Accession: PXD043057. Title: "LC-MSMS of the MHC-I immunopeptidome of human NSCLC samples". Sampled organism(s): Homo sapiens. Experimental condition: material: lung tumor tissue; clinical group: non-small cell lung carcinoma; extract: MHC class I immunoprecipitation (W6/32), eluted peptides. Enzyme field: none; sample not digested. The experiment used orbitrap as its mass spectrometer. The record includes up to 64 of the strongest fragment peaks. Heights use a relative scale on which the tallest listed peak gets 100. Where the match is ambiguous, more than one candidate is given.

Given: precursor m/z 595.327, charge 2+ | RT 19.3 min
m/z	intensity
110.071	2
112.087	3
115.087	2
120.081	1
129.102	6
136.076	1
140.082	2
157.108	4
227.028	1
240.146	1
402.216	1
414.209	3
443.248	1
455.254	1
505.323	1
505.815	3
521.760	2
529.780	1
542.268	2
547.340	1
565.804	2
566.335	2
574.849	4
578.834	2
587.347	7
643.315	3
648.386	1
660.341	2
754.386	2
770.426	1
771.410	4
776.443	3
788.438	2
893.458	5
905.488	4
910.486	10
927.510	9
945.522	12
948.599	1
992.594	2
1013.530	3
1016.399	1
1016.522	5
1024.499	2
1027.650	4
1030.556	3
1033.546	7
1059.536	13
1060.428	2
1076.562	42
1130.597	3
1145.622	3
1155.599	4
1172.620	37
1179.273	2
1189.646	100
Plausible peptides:
- RQEQTKRML (near certain)
Mods: none | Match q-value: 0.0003 | Source protein: UBX domain-containing protein 1 (UBXN1, Q04323) | Position in protein: 91-99 | Organism: Homo sapiens | Residues the ladder does not order: none
Peak labels:
mz,ion
112.087,imm(R-NH3)
402.216,y(3)-NH3
414.209,b(3)
455.254,b(7)-H2O^2+
529.780,b(8)^2+
542.268,b(4)
547.340,y(4)
643.315,b(5)
648.386,y(5)
754.386,b(6)-NH3
771.410,b(6)
776.443,y(6)
905.488,y(7)
910.486,b(7)-NH3
927.510,b(7)
1016.522,y(8)-NH3
1033.546,y(8)
1189.646,precursor